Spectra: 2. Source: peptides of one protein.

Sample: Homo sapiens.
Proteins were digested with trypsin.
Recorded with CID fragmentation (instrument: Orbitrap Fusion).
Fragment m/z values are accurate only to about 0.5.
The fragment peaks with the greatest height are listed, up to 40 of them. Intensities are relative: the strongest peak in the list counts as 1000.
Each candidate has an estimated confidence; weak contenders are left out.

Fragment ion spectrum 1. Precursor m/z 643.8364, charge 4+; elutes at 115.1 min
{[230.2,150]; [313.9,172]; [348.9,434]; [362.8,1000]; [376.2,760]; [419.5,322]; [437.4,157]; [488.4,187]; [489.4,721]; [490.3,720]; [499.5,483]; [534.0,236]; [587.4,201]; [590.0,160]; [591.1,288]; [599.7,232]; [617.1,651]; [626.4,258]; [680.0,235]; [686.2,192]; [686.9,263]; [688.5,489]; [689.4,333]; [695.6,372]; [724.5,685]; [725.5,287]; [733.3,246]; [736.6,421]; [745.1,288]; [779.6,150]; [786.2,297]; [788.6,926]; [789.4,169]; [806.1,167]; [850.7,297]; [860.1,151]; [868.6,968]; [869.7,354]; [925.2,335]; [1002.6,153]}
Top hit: [+229.1629]-IFPHLC[+57.0215]SLC[+57.0215]NVEC[+57.0215]SHLK[+229.1629]
ID confidence: very high, 99%
Alternative assignments: none in contention
Identified fragments: 313.9 y3^2; 362.8 b4^2; 376.2 y1; 419.5 b5^2; 437.4 y5^2; 489.4 y2; 499.5 b6^2; 587.4 b3; 617.1 y13^3; 626.4 y3; 688.5 y9^2; 724.5 b4; 725.5 b4+i; 733.3 b16^3; 736.6 b10^2; 745.1 y10^2; 779.6 y11-18^2; 786.2 b11^2; 788.6 y11^2; 850.7 b12^2; 868.6 y12^2; 925.2 y13^2; 1002.6 y6

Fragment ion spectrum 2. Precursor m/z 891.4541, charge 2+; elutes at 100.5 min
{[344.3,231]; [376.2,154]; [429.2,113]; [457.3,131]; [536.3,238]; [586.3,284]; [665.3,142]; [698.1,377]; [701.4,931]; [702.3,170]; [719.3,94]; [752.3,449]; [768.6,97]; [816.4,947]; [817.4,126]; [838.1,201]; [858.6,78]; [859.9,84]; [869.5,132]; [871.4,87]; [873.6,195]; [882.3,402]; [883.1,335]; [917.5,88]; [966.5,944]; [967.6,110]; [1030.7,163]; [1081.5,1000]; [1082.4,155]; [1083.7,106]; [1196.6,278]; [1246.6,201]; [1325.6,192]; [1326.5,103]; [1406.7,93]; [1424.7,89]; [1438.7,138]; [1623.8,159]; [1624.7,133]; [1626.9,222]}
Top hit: [+229.1629]-NLEDDTLSEC[+57.0215]K[+229.1629]
ID confidence: very high, 99%
Alternative assignments: none in contention
Identified fragments: 344.3 b1; 376.2 y1; 429.2 a2; 457.3 b2; 536.3 y2; 586.3 b3; 665.3 y3; 701.4 b4; 702.3 b4+i; 752.3 y4; 816.4 b5; 817.4 b5+i; 882.3 prec-18^2; 917.5 b6; 966.5 y6; 967.6 y6+i; 1081.5 y7; 1082.4 y7+i; 1196.6 y8; 1246.6 b9; 1325.6 y9; 1326.5 y9+i; 1406.7 b10; 1438.7 y10

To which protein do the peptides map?
Zinc finger protein 638 (ZNF638, Q14966).